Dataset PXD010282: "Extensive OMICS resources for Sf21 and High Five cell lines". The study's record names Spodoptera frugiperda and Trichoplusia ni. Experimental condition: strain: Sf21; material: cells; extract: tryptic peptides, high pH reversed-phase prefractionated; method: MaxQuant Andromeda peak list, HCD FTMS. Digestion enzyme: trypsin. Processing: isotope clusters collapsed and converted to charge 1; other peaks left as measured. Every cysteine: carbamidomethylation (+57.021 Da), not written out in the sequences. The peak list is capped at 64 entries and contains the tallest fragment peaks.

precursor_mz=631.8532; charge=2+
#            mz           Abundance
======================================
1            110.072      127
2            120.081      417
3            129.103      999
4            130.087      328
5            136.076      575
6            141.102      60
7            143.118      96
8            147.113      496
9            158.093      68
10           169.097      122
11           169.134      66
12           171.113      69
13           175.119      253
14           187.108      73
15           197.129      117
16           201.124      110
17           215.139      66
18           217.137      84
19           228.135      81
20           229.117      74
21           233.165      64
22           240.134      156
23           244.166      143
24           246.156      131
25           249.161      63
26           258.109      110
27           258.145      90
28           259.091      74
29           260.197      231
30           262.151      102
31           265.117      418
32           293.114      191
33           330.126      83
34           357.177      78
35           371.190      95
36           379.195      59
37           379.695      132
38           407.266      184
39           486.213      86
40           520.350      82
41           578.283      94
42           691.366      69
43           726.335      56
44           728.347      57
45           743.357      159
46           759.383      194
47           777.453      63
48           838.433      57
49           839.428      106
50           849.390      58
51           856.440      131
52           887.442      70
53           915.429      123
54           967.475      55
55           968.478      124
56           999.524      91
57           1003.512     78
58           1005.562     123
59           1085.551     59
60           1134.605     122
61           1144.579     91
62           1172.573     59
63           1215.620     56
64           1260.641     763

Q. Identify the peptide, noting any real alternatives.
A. KEEVQEIFLK - very high

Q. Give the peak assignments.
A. immonium F (120.081) | y1-18 (129.103) | y1-17 (130.087) | y1 (147.113) | b2-18 (240.134) | b2 (258.145) | y2 (260.197) | internal-EVQ (357.177) | y3 (407.266) | y4 (520.350) | b6-17 (726.335) | b6 (743.357) | y6 (777.453) | b7-18 (838.433) | b7 (856.440) | b8 (1003.512) | y8 (1005.562) | y9 (1134.605)